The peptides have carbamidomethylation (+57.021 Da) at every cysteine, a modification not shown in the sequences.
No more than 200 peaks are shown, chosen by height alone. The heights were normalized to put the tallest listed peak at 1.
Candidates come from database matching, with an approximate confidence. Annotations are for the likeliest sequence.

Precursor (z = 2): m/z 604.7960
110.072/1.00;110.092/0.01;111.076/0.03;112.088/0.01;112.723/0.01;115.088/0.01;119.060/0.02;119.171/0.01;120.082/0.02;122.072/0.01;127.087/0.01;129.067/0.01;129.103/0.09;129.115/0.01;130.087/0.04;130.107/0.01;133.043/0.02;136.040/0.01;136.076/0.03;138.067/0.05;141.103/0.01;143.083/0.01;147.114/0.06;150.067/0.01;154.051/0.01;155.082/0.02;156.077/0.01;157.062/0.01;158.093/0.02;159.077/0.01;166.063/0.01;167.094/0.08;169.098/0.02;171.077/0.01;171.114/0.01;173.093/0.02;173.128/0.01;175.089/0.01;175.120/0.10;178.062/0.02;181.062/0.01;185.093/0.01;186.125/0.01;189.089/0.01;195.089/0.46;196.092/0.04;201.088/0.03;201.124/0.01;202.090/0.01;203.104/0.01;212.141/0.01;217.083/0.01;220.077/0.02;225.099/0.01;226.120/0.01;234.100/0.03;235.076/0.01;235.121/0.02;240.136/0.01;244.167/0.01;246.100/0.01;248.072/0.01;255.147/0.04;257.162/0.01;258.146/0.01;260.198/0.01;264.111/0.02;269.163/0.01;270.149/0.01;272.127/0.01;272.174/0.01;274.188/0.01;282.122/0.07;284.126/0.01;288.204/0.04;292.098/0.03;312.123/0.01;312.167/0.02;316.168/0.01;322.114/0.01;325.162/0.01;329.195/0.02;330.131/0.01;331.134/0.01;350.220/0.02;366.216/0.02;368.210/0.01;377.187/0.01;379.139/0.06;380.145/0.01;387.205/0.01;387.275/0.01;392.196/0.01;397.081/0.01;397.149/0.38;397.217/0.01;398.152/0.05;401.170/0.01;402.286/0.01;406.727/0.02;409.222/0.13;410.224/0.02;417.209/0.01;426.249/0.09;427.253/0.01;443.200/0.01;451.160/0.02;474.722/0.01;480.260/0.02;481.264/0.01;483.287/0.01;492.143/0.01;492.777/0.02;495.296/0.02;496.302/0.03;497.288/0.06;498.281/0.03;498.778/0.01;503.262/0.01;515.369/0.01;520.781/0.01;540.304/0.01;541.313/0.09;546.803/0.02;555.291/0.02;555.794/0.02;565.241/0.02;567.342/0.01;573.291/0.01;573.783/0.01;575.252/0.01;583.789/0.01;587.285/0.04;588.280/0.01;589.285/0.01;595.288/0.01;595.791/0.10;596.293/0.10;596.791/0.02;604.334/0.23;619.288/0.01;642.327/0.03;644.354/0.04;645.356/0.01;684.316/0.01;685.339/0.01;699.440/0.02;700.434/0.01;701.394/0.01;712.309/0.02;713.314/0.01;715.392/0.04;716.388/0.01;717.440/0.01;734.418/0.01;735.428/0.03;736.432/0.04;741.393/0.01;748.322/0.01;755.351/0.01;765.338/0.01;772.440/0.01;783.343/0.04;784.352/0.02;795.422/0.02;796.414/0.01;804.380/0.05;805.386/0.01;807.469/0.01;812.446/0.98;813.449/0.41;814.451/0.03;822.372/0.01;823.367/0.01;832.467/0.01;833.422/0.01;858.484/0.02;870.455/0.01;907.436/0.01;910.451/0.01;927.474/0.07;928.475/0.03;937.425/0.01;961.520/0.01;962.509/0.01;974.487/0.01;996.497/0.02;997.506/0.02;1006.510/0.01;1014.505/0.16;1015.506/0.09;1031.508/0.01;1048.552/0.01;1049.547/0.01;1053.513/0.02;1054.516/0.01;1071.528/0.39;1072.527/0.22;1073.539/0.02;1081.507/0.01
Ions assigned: imm H at 110.072, y8 at 812.446, b2 at 195.089, y8 M+1 at 813.449, y11 at 1071.528, b4 at 397.149, y11 M+1 at 1072.527, y10 at 1014.505, y4-NH3 at 409.222, precursor-H2O 2+ at 595.791, y1 at 175.120, precursor-H2O 2+ M+1 at 596.293, y4 at 426.249, y10 M+1 at 1015.506, a2 at 167.094, b3 at 282.122, y9 at 927.474, y5 at 497.288, b4-H2O at 379.139, b4 M+1 at 398.152, y6 at 644.354, y7 at 715.392, b8 at 783.343, y2-NH3 at 255.147, b2 M+1 at 196.092, imm H M+1 at 111.076, y9 M+1 at 928.475, y8 M+2 at 814.451, imm F at 120.082, y10-H2O at 996.497, internal PG at 155.082, b6 at 565.241, b7 at 712.309, y5-NH3 at 480.260, b8 M+1 at 784.352, y1-NH3 at 158.093, precursor-H2O 2+ M+2 at 596.791, b3-H2O at 264.111, y4-NH3 M+1 at 410.224, y8-NH3 at 795.422, internal PA at 169.098, y10-H2O M+1 at 997.506, y8 2+ at 406.727, y3-NH3 at 312.167, y11 M+2 at 1073.539, y3 at 329.195, y11-H2O at 1053.513, y6 M+1 at 645.356, y11-H2O M+1 at 1054.516, internal PAFA at 387.205, imm R-NH3 at 112.088, a8 at 755.351, y2 at 272.174, y9-NH3 at 910.451, internal APG at 226.120, internal PAF at 316.168, a7 at 684.316, y5-NH3 M+1 at 481.264, b10 at 937.425, internal PA-CO at 141.103, b8-H2O at 765.338, imm R at 129.115, internal PG-CO at 127.087, y4 M+1 at 427.253, b7 M+1 at 713.314, internal DPA at 284.126, b4-H2O M+1 at 380.145
Sequence: HGSDPAFAPGPR
How sure: firm
Next best: none close
Theoretical neutral mass: 1207.5734 Da; Backbone bonds with an ion: 11 of 11; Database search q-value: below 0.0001; Protein: Protein FAM83H (FAM83H, Q6ZRV2); Residues: 521-532; Taxon: Homo sapiens; Stretches of unproven order: none

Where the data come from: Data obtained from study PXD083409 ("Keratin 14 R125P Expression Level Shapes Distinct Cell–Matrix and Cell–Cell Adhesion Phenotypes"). Source organism: Homo sapiens. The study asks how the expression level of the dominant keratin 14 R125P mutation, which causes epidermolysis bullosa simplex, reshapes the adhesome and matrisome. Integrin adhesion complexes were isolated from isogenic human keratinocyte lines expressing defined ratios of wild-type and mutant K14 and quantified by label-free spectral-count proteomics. Recorded for this sample: material: integrin adhesion complexes from keratinocytes; time: 72 h culture; extract: DTBP-crosslinked integrin adhesion complex isolation, in-gel trypsin digestion. Cleaved with trypsin. Spectra were acquired on Q Exactive HF.